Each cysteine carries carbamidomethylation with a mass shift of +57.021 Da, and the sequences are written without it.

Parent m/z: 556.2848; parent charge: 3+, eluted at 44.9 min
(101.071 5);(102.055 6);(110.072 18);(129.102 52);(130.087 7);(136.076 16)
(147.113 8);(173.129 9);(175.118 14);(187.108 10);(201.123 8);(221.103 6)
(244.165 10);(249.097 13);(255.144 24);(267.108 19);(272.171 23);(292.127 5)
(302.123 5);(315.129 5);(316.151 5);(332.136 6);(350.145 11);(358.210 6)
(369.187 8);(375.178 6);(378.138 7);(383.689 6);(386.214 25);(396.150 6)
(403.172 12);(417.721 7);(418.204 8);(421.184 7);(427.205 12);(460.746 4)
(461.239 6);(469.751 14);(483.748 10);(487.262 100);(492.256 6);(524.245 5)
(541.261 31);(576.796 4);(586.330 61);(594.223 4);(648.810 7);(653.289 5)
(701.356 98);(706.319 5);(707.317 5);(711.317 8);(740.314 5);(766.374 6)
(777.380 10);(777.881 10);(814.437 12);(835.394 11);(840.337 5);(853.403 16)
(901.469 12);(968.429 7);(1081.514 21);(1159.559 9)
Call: IKEHEESLDVTNPR 0.99
Molecular formula: C70H115N21O26
Monoisotopic mass: 1665.8322 Da
Intensity explained: 71%
Precursor neutral mass: 1665.833 Da
Stretches of unproven order: K2-E3
Annotation:
102.055 → immonium E
110.072 → immonium H
173.129 → internal SL-CO
175.118 → y1
201.123 → internal SL
249.097 → internal EH-H2O
255.144 → y2-NH3
267.108 → internal EH
272.171 → y2
316.151 → internal SLD
369.187 → y3-NH3
375.178 → b6-NH3++
378.138 → internal EHE-H2O
383.689 → b6++
386.214 → y3
396.150 → internal EHE
418.204 → b7-H2O++
427.205 → b7++
483.748 → b8++
487.262 → y4
524.245 → internal KEHE
541.261 → b9++
586.330 → y5
648.810 → y11++
701.356 → y6
766.374 → b6
777.380 → y13++
777.881 → y13++ isotope
814.437 → y7
835.394 → b7-H2O
853.403 → b7
901.469 → y8
1081.514 → b9
1159.559 → y10

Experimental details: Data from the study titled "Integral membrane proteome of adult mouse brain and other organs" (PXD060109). Species: Mus musculus. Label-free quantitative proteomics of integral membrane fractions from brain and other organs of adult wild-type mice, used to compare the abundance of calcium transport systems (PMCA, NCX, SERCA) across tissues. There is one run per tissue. Experimental condition: genotype: wild type; material: intestine; extract: integral membrane fraction (carbonate-extracted); time: adult. Digestion enzyme: trypsin.